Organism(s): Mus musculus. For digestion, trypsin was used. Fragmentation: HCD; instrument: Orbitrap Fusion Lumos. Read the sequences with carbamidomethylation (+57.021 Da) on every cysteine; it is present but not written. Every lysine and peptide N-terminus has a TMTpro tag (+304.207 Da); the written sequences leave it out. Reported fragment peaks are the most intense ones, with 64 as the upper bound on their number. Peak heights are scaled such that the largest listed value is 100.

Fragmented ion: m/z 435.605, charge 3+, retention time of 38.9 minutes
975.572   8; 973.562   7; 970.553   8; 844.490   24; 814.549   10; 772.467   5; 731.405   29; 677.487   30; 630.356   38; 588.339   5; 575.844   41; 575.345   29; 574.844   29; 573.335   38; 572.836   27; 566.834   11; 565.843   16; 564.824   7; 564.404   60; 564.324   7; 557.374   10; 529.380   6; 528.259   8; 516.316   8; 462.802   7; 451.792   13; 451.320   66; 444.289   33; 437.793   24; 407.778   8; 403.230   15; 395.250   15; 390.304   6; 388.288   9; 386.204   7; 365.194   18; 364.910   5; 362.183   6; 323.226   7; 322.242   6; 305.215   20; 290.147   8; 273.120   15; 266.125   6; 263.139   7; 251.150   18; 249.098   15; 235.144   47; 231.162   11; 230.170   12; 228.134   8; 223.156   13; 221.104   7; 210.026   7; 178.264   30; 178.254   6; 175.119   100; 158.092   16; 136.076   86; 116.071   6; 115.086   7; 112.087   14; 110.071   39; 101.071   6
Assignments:
- imm(R-NH3), 112.09
- y1-NH3+, 158.09
- y1+, 175.12
- internal GGL, 228.13
- b1++, 231.16
- y2-NH3+, 273.12
- y2+, 290.15
- intact tag, 305.22
- y3-NH3+, 386.20
- b5++, 395.25
- y3+, 403.23
- b6++, 451.79
- y4+, 516.32
- b2-NH3+, 557.37
- b8++, 565.84
- y5+, 573.34
- y6+, 630.36
- y7+, 731.41
- b5-NH3+, 772.47
- y8+, 844.49
Proposed sequence: RLTGGLLDR
Estimated probability: 0.99
Modified residues: only the fixed ones; Formula: C50[13C]7H102N16[15N]2O16; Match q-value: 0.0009; Organism: Mus musculus; Neutral mass: 1303.793 Da